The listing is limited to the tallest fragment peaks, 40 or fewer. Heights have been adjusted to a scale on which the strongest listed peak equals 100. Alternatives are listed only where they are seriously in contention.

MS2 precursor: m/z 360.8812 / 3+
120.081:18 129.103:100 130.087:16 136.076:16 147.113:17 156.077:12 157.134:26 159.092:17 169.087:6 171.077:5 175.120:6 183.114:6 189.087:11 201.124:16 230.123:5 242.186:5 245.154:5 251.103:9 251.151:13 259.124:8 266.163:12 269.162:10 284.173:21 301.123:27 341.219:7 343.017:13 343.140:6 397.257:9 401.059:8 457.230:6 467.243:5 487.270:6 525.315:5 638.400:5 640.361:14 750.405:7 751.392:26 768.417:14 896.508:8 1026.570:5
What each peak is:
129.10: y1-H2O
130.09: y1-NH3
147.11: y1
157.13: a2
159.09: Imm-W
266.16: y2-H2O
284.17: y2
397.26: y3
640.36: y5
751.39: y6-NH3
768.42: y6
896.51: y7
Candidate peptides: {"ALKQGWLHK": "99%"}
Modifications: none
Monoisotopic mass: 1079.6240 Da
Matched intensity: 52%
Taxon: Homo sapiens
Observed mass: 1079.622 Da

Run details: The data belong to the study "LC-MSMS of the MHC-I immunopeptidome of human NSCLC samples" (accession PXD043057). The sample under study is from Homo sapiens. Recorded for this sample: material: lung tumor tissue; clinical group: non-small cell lung carcinoma; extract: MHC class I immunoprecipitation (W6/32), eluted peptides. These peptides were analyzed without prior protease digestion. The measurements were made on orbitrap.